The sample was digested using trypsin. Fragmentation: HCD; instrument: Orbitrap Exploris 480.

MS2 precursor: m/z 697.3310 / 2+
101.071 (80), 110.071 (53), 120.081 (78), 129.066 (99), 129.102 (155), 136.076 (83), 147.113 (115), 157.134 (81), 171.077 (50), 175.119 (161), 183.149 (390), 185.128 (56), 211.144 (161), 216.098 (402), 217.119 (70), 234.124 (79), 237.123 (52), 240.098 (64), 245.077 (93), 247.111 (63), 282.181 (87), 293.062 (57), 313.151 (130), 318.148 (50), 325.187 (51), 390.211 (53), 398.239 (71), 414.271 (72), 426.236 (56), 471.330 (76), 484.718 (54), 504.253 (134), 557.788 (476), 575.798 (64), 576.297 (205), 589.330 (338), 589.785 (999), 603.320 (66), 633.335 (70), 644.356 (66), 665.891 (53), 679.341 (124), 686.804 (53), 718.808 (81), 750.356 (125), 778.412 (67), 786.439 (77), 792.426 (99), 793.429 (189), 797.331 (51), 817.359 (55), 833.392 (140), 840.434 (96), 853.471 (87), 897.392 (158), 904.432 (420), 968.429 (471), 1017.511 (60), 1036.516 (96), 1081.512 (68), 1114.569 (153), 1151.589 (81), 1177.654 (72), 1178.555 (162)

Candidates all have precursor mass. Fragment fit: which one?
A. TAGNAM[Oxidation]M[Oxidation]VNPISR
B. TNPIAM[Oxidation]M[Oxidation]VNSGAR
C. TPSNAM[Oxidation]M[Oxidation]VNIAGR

It is B, TNPIAM[Oxidation]M[Oxidation]VNSGAR. Compare the matched b and y ions: 1 for A, 14 for B and 1 for C.

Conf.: almost certain, 99%
Peak labels:
- 175.119: y1
- 216.098: b2
- 282.181: internal PIA
- 313.151: b3
- 325.187: internal NPI
- 390.211: y4
- 398.239: a4
- 426.236: b4
- 484.718: y9^2
- 504.253: y5
- 557.788: y11-CH4SO^2
- 589.785: y11^2
- 603.320: y6
- 750.356: y7
- 833.392: y8-CH4SO
- 897.392: y8
- 904.432: y9-CH4SO
- 968.429: y9
- 1017.511: y10-CH4SO
- 1081.512: y10
- 1114.569: y11-CH4SO
- 1178.555: y11